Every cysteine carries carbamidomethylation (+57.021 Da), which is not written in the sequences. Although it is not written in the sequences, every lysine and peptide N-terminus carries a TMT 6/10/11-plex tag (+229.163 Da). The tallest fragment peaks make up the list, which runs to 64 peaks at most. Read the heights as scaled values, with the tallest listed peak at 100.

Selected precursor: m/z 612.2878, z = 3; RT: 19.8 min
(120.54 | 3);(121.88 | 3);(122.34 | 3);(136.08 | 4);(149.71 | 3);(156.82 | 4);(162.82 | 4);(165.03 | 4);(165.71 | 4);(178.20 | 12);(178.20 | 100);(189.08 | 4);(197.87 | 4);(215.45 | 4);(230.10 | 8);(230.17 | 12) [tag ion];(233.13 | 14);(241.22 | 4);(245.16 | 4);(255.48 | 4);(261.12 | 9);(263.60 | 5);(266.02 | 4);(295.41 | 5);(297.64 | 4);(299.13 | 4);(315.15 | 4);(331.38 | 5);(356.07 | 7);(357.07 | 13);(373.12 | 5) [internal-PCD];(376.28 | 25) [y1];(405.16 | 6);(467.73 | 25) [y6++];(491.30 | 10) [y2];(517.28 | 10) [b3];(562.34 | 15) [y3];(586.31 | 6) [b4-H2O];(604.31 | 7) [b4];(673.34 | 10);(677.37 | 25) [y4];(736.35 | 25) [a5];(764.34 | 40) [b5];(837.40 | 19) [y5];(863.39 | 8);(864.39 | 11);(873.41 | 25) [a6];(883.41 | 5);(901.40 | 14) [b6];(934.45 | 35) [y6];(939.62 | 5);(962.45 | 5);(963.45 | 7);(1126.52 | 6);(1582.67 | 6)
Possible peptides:
* GETSCHPCDADK 99%
Chemical formula: C68[13C]8H121N19[15N]2O27S2
Intensity explained: 48%
Organism: Mus musculus
Observed mass: 1833.842 Da

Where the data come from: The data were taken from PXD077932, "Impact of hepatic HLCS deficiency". Derived from Mus musculus. Recorded for this sample: run type: fraction series; material: liver; genotype: Hlcs floxed; time: 24 h fasted; tmt mix: eGFP-injected control and iCre-injected Hlcs liver knockout; fraction: 7. Digestion: trypsin. The instrument was Orbitrap Fusion Lumos, and the fragmentation method was HCD.